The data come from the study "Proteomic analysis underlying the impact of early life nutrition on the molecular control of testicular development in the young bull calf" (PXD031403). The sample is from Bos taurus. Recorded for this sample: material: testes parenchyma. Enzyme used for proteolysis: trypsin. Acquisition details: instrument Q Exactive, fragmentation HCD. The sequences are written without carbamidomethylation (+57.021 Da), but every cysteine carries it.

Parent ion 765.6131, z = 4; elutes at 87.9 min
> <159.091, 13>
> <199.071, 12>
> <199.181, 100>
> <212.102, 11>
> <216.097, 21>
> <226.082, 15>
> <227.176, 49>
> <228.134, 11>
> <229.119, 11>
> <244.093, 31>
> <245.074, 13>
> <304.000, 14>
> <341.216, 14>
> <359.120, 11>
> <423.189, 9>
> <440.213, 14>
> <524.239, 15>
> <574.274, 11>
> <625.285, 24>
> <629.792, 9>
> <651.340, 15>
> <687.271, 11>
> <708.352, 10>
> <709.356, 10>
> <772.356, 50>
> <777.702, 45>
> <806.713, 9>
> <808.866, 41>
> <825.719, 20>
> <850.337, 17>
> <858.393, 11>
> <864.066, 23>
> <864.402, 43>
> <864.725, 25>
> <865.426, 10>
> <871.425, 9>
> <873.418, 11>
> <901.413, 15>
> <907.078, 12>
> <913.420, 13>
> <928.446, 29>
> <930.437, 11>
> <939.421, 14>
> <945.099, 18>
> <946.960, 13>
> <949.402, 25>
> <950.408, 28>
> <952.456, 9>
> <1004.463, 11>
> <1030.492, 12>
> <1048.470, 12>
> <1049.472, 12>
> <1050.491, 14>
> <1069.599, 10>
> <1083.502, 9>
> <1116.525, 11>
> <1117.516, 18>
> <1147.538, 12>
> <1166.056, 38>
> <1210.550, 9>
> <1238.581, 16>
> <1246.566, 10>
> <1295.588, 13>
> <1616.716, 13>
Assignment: ILNEDGSPNLDFKPEDQPHFDIKDEF [90%]
Share of listed intensity explained: 58%
Protein: Neudesin (NENF, Q1JQA5)
Neutral mass: 3058.423 Da
Order taken from the database: N9-K13, P14-Q17, F20-D21, I22-F26
Peak assignments:
ion	m/z
y(5)	651.340
y(7)	913.420
y(8)	1050.491
y(9)	1147.538
y(9)++	574.274
y(13)	1616.716
y(13)++	808.866
y(18)++	1117.516
y(19)++	1166.056
y(19)+++	777.702
y(20)+++	806.713
y(21)+++	825.719
y(22)++	1295.588
y(22)+++	864.066
y(23)+++	907.078
y(24)+++	945.099
b(2)	227.176
b(3)	341.216
y(10)-NH3++	629.792
y(14)-NH3++	864.402
b(6)-NH3	625.285
a(2)	199.181
internal PN	212.102
internal NE-CO	216.097
internal NE-H2O	226.082
internal LN	228.134
internal LD	229.119
internal NE	244.093
internal NED	359.120
internal PNLD	440.213